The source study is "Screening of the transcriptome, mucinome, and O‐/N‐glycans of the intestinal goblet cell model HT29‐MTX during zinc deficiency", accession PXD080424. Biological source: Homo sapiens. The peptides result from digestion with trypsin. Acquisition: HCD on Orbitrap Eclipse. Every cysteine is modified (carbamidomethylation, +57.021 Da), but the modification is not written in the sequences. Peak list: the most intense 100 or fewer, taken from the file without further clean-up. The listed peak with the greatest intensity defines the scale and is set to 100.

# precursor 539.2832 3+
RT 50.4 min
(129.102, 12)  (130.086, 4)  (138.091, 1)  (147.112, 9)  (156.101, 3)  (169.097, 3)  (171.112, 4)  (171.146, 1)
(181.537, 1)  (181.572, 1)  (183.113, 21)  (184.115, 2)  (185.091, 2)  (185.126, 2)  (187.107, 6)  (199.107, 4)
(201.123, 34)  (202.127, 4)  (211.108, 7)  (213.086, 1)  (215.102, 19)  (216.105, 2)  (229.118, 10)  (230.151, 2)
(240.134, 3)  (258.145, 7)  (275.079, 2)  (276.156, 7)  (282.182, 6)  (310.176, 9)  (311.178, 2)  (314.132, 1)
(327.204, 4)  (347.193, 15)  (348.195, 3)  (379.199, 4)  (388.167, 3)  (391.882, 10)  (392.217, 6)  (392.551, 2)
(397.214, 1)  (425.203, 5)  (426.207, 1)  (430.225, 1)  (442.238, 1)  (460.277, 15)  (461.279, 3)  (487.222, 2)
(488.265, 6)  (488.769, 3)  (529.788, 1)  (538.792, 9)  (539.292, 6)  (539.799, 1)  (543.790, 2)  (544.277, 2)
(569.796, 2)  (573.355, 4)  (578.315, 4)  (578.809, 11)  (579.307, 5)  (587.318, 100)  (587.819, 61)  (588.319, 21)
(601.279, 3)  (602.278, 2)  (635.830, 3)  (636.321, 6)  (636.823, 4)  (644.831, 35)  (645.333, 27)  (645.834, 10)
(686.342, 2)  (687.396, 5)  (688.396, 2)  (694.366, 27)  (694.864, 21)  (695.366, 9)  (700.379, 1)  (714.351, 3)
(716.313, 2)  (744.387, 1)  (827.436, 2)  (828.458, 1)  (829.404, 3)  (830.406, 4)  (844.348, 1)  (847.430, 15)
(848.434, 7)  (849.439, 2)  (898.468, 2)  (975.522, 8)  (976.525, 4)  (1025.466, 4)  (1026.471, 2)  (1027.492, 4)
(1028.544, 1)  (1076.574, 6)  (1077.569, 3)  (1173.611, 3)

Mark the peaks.
y(10)^2: 587.318
y(10)^2 M+1: 587.819
y(11)^2: 644.831
a(2): 201.123
y(11)^2 M+1: 645.333
y(12)^2: 694.366
y(10)^2 M+2: 588.319
y(12)^2 M+1: 694.864
internal-VD: 215.102
y(7): 847.430
y(3): 347.193
y(4): 460.277
y(1)-H2O: 129.102
y(10)-NH3^2: 578.809
y(11)^2 M+2: 645.834
b(2): 229.118
b(3)-H2O: 310.176
y(1): 147.112
y(12)^2 M+2: 695.366
y(8): 975.522
y(7) M+1: 848.434
y(2): 276.156
y(2)-H2O: 258.145
b(2)-H2O: 211.108
y(8)^2: 488.265
y(11)-NH3^2: 636.321
internal-VD-CO: 187.107
y(9): 1076.574
y(6): 687.396
y(10)-NH3^2 M+1: 579.307
b(4)-H2O: 425.203
internal-PT: 199.107
b(9)-H2O: 1025.466
internal-PT-CO: 171.112
y(1)-NH3: 130.086
y(8) M+1: 976.525
internal-PTK: 327.204
y(7)-NH3: 830.406
a(2) M+1: 202.127
y(10)-H2O^2: 578.315
y(5): 573.355
y(11)-NH3^2 M+1: 636.823
internal-CNL: 388.167
y(4) M+1: 461.279
y(9) M+1: 1077.569
y(11)-H2O^2: 635.830
internal-PTKCN: 601.279
y(8)^2 M+1: 488.769
y(3) M+1: 348.195
y(10): 1173.611
b(9)-H2O M+1: 1026.471
y(7) M+2: 849.439
internal-TK: 230.151
internal-CN: 275.079
internal-PTKCN M+1: 602.278
b(3)-H2O M+1: 311.178
internal-DP-CO: 185.091
internal-VD M+1: 216.105
y(6) M+1: 688.396
internal-LA: 185.126
internal-DP: 213.086
y(11)^3: 430.225
y(9)-H2O^2: 529.788
b(4)-H2O M+1: 426.207
internal-DPT: 314.132

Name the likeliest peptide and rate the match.
EVVDPTKCNLLAEK
Estimated probability: 0.99